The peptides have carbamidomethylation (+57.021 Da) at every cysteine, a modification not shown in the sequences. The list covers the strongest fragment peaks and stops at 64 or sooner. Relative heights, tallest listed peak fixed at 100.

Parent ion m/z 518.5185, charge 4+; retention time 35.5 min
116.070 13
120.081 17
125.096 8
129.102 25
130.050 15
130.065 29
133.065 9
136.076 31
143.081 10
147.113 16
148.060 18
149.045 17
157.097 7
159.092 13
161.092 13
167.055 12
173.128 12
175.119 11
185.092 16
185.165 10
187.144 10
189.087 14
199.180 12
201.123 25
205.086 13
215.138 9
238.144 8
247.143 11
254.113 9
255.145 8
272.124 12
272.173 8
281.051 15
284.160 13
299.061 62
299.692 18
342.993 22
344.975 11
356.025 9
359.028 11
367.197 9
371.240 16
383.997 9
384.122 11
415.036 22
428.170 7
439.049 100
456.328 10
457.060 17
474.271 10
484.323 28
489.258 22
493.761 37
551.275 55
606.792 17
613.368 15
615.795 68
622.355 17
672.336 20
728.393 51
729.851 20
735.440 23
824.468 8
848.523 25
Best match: RLTLEDLEDSWDRGIPR
ID confidence: very strong, 99%
Modified residues: none
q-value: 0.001
Source protein: Pre-mRNA-processing-splicing factor 8 (PRPF8, Q6P2Q9)
Neutral mass: 2070.045 Da
Fragment assignments:
159.092 → imm W
175.119 → y1
255.145 → y2-NH3
272.173 → y2
299.692 → y5 2+
371.240 → b3
456.328 → a4
484.323 → b4
493.761 → y8 2+
551.275 → y9 2+
606.792 → y10-H2O 2+
613.368 → b5
615.795 → y10 2+
672.336 → y11 2+
728.393 → b6
729.851 → y12 2+

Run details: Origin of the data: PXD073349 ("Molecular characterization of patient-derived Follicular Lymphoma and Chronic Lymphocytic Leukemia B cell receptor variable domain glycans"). The sample under study is from Homo sapiens. Conditions of this sample: material: B cell receptor immunoglobulin (gel band); isotype: IgM. Proteins were subjected to digestion with trypsin. Run on Orbitrap Exploris 480.